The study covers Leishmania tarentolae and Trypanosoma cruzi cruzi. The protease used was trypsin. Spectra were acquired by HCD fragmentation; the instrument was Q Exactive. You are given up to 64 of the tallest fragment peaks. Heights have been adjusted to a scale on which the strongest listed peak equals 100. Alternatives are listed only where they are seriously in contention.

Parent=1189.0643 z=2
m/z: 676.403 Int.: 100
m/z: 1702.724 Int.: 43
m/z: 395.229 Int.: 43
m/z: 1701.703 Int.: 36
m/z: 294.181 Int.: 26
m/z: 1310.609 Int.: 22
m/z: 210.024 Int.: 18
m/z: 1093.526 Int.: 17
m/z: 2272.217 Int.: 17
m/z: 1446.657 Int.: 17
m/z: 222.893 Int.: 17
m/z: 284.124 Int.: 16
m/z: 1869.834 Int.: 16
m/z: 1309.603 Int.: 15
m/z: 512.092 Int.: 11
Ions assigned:
y6: 676.403
y3: 395.229
b16: 1701.703
y2: 294.181
y12+i: 1310.609
y10: 1093.526
y13: 1446.657
internal DPA: 284.124
b18: 1869.834
y12: 1309.603
Suggested sequence: ASDLGTC(+57.02)ILHSEAAC(+57.02)DPALTFK
How sure: 90%
Other candidates: none in contention
Modifications: carbamidomethylation on C7 and carbamidomethylation on C15
Theoretical neutral mass: 2376.1090 Da
Precursor mass error: +2.1 ppm
Matched intensity: 74%
Bonds covered: 7 of 21
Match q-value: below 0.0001
Protein: Pentacotripeptide-repeat region of PRORP domain-containing protein (LtaPh_2904451, A0A640KL19)
Position in protein: 131-152
Taxon: Leishmania tarentolae
Precursor neutral mass: 2376.114 Da